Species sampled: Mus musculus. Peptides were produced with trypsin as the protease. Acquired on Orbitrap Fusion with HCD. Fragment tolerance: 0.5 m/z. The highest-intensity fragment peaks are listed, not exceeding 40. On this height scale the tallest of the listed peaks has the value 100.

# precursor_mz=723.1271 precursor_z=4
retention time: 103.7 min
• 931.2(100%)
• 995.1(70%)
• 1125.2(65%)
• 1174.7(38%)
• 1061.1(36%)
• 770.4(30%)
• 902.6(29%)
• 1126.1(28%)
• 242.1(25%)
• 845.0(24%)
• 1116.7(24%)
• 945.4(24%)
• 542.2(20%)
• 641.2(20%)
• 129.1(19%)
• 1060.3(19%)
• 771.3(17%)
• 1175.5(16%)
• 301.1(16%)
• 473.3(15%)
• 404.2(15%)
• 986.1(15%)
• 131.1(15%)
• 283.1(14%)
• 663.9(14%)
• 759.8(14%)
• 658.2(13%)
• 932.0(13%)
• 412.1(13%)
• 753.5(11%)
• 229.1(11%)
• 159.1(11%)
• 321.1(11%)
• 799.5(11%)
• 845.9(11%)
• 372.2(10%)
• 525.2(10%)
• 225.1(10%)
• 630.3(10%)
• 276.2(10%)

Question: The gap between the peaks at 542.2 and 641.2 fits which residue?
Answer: The residue matching the gap of 99.0 is valine (V), residue mass 99.1.

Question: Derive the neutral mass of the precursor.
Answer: Neutral mass: 2888.479 Da; formula: (m/z − 1.00728) × 4.

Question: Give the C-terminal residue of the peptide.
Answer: That is lysine (K).

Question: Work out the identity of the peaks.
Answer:
* 276.2 = y2
* 404.2 = y3
* 630.3 = y5
* 945.4 = y7
* 473.3 = y7^2
* 845.0 = y13^2
* 902.6 = y14^2
* 931.2 = y15^2
* 995.1 = y16^2
* 663.9 = y16^3
* 1060.3 = y17^2
* 1125.2 = y18^2
* 1174.7 = y19^2
* 242.1 = b2
* 542.2 = b6
* 641.2 = b7
* 321.1 = b7^2
* 770.4 = b8
* 129.1 = y1-H2O
* 986.1 = y16-H2O^2
* 225.1 = b2-NH3
* 525.2 = b6-NH3
* 159.1 = imm. W
* 771.3 = b8+i

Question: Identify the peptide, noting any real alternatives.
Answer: IQGGSVVEMQGDEMTRIIWELIKEK (confidence 99%)

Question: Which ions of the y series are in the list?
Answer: y2, y3, y5, y7, y13, y14, y15, y16, y17, y18 and y19.

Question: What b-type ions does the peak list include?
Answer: b2, b6, b7 and b8.